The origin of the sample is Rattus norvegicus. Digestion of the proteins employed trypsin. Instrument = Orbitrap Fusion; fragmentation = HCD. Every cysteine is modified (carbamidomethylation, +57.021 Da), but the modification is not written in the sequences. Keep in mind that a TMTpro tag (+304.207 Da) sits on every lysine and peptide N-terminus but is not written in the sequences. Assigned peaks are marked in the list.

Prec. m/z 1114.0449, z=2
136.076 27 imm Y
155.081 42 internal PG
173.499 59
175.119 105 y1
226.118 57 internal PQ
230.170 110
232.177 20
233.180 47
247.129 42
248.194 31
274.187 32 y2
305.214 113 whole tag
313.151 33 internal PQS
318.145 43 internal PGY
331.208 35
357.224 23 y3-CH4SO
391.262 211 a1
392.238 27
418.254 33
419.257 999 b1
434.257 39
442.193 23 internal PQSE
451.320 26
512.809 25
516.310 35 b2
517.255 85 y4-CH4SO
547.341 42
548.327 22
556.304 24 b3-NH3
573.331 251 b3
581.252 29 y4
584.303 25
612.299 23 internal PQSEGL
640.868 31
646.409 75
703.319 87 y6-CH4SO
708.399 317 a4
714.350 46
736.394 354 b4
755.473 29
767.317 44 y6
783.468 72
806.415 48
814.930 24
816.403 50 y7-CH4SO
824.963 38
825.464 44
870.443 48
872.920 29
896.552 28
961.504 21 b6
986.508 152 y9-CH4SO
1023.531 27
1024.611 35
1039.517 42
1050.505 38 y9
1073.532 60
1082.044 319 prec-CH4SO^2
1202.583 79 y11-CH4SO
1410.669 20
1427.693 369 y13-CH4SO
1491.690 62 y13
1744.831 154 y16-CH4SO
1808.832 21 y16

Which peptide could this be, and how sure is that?
NPGYPQSEGLLGECM[Oxidation]VR - high, 99%

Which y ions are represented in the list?
y1, y2, y4, y6, y9, y13 and y16.

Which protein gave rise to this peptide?
Endophilin-A2 (Sh3gl1, O35964), residues 83 to 99.